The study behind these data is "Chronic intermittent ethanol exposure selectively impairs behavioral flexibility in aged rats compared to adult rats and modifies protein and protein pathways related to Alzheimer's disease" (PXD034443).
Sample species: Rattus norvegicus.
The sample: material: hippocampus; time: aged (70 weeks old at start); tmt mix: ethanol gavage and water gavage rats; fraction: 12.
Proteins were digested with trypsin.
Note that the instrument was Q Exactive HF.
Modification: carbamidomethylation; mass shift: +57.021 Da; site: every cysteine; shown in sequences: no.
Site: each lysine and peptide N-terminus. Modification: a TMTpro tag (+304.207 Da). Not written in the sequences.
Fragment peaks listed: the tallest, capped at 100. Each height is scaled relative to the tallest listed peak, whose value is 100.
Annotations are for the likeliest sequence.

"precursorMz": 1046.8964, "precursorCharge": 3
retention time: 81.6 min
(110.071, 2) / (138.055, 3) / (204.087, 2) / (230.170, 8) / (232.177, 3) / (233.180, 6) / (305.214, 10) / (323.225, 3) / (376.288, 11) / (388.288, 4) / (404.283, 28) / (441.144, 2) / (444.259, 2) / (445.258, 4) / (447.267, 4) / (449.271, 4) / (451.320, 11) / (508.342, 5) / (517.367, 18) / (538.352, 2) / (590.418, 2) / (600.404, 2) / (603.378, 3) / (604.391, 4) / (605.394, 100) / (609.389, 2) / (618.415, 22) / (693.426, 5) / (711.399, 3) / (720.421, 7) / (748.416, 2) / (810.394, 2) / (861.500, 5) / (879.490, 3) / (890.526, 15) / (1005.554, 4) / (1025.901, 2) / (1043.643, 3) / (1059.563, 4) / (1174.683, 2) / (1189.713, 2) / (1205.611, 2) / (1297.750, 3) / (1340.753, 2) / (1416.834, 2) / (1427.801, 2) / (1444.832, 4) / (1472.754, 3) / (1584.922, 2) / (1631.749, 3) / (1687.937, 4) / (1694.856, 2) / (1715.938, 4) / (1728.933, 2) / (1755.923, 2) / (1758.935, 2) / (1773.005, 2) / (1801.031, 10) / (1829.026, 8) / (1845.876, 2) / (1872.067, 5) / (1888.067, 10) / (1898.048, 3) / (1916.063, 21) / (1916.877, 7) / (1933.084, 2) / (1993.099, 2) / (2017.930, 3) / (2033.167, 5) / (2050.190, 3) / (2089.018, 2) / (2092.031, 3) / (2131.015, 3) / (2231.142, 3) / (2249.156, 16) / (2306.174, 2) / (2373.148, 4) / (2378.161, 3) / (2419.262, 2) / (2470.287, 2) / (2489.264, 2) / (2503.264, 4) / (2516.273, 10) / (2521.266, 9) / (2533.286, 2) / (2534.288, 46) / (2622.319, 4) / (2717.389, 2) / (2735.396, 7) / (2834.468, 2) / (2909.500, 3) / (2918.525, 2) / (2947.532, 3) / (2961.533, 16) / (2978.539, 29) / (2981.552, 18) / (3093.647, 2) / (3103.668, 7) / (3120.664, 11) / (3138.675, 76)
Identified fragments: y1 +K 451.320; y2 +G 508.342; y3 +P 605.394; y4 +D 720.421; y6 +GL 890.526; y7 +D 1005.554; y13 1694.856; y20 2521.266; y21 +T 2622.319; y22 +L 2735.396; b1 +V 404.283; b2 +L 517.367; b3 +T 618.415; b7 1043.643; b8 +M 1174.683; b10 +NR 1444.832; b13 +PSS 1715.938; b14 +I 1829.026; b15 +S 1916.063; b17 +W(+31.99)D 2249.156; b18 +G 2306.174; b19 +L 2419.262; b20 +D 2534.288; y8-H2O 1205.611; y20-H2O 2503.264; y22-H2O 2717.389; b3-H2O 600.404; b10-NH3 1427.801; b15-H2O 1898.048; b17-H2O 2231.142; b20-H2O 2516.273; a1 376.288; a3 590.418; a10 1416.834; a14 1801.031; a15 1888.067; p 3138.675; tag ion 305.214
Putative peptide: VLTPTQVMNRPSSISW(+31.99)DGLDPGK
Assignment confidence: probable
Runners-up: n/a
Chemical formula: C125[13C]14H226N32[15N]4O43S
Theoretical neutral mass: 3137.6676 Da
Matched intensity: 66%
Backbone bonds with an ion: 16 of 22
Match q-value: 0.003
Protein match: Phosphatidylethanolamine-binding protein 1 (Pebp1, P31044)
Species: Rattus norvegicus
Precursor neutral mass: 3137.667 Da